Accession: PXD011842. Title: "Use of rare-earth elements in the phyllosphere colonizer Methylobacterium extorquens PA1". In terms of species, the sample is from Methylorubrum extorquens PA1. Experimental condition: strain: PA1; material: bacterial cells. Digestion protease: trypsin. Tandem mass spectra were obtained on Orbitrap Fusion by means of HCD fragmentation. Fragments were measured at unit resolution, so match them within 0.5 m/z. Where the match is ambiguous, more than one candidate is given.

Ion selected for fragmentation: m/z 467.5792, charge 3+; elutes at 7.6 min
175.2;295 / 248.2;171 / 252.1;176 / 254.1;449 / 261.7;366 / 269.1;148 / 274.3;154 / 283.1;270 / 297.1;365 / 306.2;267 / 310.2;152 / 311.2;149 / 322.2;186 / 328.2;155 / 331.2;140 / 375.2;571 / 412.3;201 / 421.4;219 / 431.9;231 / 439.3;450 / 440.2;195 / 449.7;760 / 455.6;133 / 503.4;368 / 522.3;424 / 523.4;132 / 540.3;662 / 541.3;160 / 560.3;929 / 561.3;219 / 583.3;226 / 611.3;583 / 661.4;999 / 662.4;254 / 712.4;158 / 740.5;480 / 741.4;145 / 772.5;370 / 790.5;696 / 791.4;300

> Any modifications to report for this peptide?
No, none.

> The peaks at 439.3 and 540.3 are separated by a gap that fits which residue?
Taking the difference yields 101.0, in agreement with threonine (T), residue mass 101.0.

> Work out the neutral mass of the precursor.
1399.716 Da, calculated as (m/z − 1.00728) × 3.

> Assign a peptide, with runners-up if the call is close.
RPGQTAETGQTVR [0.99]

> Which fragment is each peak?
ion	m/z
y1	175.2
b2	254.1
y2	274.3
b6²⁺	306.2
y6-H2O²⁺	322.2
y6²⁺	331.2
y3	375.2
b8-H2O²⁺	412.3
b8²⁺	421.4
b4	439.3
b9²⁺	449.7
y4	503.4
b5-H2O	522.3
b5-H2O+i	523.4
b5	540.3
b5+i	541.3
y5	560.3
y5+i	561.3
b6	611.3
y6	661.4
y6+i	662.4
b7	740.5
b7+i	741.4
y7	790.5
y7+i	791.4